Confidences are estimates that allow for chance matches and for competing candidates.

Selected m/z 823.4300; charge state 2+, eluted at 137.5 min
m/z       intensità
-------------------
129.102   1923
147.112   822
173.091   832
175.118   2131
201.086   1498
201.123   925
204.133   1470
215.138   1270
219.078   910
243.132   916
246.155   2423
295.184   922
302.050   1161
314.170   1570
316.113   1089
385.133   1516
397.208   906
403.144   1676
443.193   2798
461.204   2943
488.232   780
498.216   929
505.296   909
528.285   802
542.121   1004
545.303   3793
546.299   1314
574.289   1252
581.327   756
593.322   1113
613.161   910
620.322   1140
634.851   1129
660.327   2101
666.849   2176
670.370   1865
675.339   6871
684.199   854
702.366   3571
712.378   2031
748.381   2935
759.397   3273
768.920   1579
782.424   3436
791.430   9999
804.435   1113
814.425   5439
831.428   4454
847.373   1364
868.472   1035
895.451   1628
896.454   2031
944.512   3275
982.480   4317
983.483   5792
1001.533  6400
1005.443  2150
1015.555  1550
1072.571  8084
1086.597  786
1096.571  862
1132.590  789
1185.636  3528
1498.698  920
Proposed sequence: ELAM(+15.99)IAGK(+57.02)VDGLEAR
Probability correct: 0.90
Mods: oxidation on M4 and carbamidomethylation on K8
Chemical formula: C69H120N20O24S
Monoisotopic mass: 1644.8505 Da
Cleavages seen: 11 of 14
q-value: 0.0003
Stretches of unproven order: E1-L2, G11-E13
Assignments: precursor-CH4SO++ 791.43, y10+ 1072.57, y9+ 1001.53, precursor-H2O++ 814.43, y5+ 545.30, y13++ 702.37, y8+ 944.51, y7+ 759.40, b4+ 461.20, b4-H2O+ 443.19, y2+ 246.16, y12++ 666.85, y1+ 175.12, y6+ 660.33, y13-CH4SO++ 670.37, b3+ 314.17, EA internal 201.09, a2+ 215.14, b5+ 574.29, y12-CH4SO++ 634.85, b2+ 243.13, AM(+15.99) internal 219.08, b4-CH4SO+ 397.21, EA-CO internal 173.09, b6-CH4SO+ 581.33

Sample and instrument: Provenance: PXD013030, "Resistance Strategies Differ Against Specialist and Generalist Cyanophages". Sample conditions: organism: Synechococcus; treatment: cyanophage infection. Proteins were subjected to digestion with trypsin. The spectra come from Q Exactive, and fragmentation was by HCD.